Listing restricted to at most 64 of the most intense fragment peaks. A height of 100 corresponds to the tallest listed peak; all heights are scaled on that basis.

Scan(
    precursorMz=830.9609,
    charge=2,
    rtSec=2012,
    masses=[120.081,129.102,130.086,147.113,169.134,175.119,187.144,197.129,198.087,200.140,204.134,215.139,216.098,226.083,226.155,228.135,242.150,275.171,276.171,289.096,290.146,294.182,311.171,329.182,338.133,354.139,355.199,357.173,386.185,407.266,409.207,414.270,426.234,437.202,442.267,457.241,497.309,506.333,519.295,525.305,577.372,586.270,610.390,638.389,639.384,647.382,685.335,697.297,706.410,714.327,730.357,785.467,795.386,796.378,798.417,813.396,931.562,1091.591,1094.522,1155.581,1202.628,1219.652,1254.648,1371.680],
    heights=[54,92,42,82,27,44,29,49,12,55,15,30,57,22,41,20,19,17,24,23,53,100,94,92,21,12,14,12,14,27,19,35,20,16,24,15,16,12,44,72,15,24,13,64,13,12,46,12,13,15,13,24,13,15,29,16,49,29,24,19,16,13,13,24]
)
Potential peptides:
* ITNIQC[Carbamidomethyl]PKEAVIFK - 0.99
Modifications: carbamidomethylation on C6; Elemental formula: C75H125N19O21S; Calculated mass: 1659.9018 Da; Precursor mass error: +3.3 ppm; Share of listed intensity explained: 70%; Backbone bonds with an ion: 11 of 13; Order not fixed by the main ion series: I1-T2, P7-K8
Fragment assignments:
- 120.081: imm F
- 129.102: y1-H2O
- 130.086: y1-NH3
- 147.113: y1
- 187.144: a2
- 197.129: b2-H2O
- 198.087: internal-TN-H2O
- 200.140: internal-NI-CO
- 215.139: b2
- 216.098: internal-TN
- 226.155: internal-PK
- 228.135: internal-NI
- 242.150: internal-IQ
- 276.171: y2-H2O
- 289.096: internal-QC[Carbamidomethyl]
- 294.182: y2
- 311.171: b3-H2O
- 329.182: b3
- 355.199: internal-PKE
- 386.185: internal-C[Carbamidomethyl]PK
- 407.266: y3
- 414.270: a4
- 426.234: internal-PKEA
- 442.267: b4
- 457.241: internal-TNIQ
- 506.333: y4
- 525.305: internal-PKEAV
- 577.372: y5
- 638.389: internal-PKEAVI
- 706.410: y6
- 730.357: b6
- 931.562: y8
- 1091.591: y9
- 1155.581: b10
- 1202.628: y10-NH3
- 1219.652: y10
- 1254.648: b11

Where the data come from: Sample details: run type: standard. The data were collected using HCD fragmentation. The sample consists of synthetic peptides.